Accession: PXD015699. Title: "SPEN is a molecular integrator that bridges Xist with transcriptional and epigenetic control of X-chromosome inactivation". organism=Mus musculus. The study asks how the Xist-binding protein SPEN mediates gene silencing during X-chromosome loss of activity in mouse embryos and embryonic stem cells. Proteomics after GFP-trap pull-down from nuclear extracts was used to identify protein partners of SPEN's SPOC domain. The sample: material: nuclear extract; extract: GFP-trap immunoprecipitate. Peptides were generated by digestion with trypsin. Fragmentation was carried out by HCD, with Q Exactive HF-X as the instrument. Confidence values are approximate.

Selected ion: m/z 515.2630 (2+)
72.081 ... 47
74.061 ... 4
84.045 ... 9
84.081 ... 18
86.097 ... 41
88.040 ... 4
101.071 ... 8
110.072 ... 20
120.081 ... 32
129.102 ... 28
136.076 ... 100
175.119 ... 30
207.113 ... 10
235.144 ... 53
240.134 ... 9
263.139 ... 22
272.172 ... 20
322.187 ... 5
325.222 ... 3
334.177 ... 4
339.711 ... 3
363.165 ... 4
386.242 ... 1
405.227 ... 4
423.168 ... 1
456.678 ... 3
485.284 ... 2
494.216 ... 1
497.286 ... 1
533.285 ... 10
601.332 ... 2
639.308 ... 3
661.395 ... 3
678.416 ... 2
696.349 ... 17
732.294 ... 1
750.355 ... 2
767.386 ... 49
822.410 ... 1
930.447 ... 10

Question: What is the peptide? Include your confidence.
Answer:
* VYAYQMVR [99%]

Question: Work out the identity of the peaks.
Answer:
y1	175.119
y3	405.227
y4	533.285
y5	696.349
y6	767.386
y7	930.447
b2	263.139
b3	334.177
y6-NH3	750.355
a2	235.144
AYQ internal	363.165
YQM internal	423.168
immonium V	72.081
immonium Q-NH3	84.045
immonium Q	101.071
immonium Y	136.076

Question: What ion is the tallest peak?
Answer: The ion at m/z 136.076 is immonium Y, corresponding to the immonium ion of tyrosine.

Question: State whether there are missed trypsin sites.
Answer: Zero.